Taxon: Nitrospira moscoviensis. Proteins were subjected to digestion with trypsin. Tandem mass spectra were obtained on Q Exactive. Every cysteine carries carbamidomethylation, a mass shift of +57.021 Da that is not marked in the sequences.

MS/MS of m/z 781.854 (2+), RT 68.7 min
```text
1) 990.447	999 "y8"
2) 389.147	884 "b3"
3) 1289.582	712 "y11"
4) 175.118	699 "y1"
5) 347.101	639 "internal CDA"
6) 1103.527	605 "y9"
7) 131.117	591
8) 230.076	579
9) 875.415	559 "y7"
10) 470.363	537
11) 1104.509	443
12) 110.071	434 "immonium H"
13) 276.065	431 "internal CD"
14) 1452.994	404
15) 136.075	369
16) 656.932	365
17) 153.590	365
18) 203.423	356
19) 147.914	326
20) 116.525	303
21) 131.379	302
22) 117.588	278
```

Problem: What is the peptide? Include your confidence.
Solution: LCDAIDDVMAFHR
P(correct): 99%